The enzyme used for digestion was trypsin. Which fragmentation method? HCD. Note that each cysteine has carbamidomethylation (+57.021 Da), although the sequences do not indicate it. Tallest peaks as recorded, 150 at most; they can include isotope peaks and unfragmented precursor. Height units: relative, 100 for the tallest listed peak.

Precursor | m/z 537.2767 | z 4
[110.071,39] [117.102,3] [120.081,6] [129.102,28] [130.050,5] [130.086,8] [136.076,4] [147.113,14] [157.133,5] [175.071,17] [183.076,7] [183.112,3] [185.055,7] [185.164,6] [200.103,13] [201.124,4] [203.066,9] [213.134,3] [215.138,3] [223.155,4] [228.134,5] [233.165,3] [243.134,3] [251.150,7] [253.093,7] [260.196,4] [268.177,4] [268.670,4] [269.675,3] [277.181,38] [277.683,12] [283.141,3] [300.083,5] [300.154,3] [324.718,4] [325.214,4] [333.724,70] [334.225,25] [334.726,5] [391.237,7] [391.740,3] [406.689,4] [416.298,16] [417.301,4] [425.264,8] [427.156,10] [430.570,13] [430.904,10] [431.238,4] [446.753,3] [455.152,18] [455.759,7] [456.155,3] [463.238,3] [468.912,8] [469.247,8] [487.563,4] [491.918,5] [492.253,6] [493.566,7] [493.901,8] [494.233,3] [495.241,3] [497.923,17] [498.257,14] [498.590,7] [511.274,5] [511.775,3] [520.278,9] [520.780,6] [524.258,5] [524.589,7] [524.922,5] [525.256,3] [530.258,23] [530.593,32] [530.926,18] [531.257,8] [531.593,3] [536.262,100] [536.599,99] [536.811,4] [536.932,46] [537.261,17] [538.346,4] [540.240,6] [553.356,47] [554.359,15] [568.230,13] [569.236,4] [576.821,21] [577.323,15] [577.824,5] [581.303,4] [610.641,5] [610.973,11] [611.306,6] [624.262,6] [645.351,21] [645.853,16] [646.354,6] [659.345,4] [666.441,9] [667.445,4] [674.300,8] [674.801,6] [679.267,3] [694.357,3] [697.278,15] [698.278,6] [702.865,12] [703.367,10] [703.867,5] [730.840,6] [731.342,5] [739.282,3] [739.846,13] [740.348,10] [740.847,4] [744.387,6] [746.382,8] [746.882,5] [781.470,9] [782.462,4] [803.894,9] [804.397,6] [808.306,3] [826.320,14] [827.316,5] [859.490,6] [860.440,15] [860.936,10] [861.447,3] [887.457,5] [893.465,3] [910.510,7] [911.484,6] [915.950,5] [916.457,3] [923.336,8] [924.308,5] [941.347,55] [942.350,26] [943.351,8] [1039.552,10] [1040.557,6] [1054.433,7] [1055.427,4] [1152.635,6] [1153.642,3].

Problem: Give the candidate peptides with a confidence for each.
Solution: AQVQLDSDHLEEDIHRLK
How sure: 99%
Alternatives: none in contention

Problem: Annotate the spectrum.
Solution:
mz,ion
333.724,y5++
553.356,y4
110.071,immonium H
277.181,y4++
129.102,y1-H2O
334.225,y5++ isotope
645.351,y10++
576.821,y9++
455.152,internal-DSDH
175.071,internal-DS-CO
497.923,y12+++
645.853,y10++ isotope
416.298,y3
860.440,y14++
577.323,y9++ isotope
554.359,y4 isotope
498.257,y12+++ isotope
147.113,y1
430.570,y10+++
200.103,b2
277.683,y4++ isotope
702.865,y11++
1039.552,y8
430.904,y10+++ isotope
703.367,y11++ isotope
860.936,y14++ isotope
520.278,y8++
203.066,internal-DS
666.441,y5
803.894,y13++
781.470,y6
130.086,y1-NH3
468.912,y11+++
469.247,y11+++ isotope
746.382,y12++
455.759,y7++
183.076,b2-NH3
251.150,internal-HL
498.590,y12+++ 2nd isotope
910.510,y7
185.055,internal-DS-H2O
253.093,internal-DH
391.237,y6++
804.397,y13++ isotope
520.780,y8++ isotope
1152.635,y9
1040.557,y8 isotope
646.354,y10++ 2nd isotope
746.882,y12++ isotope
228.134,internal-QV
511.274,y8-H2O++
577.824,y9++ 2nd isotope
915.950,y15-NH3++
703.867,y11++ 2nd isotope
334.726,y5++ 2nd isotope
260.196,y2
417.301,y3 isotope
431.238,y10+++ 2nd isotope
667.445,y5 isotope
325.214,y5-NH3++
268.670,y4-NH3++
223.155,internal-HL-CO
456.155,internal-DSDH isotope
391.740,y6++ isotope
916.457,y15-NH3++ isotope
1153.642,y9 isotope
243.134,internal-LE
511.775,y8-H2O++ isotope
215.138,internal-LE-CO
446.753,y7-H2O++
694.357,y11-NH3++

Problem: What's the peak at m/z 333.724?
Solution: The peak at m/z 333.724 belongs to y5++, i.e. the last 5 residues (IHRLK), charge 2+.

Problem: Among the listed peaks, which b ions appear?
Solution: b2.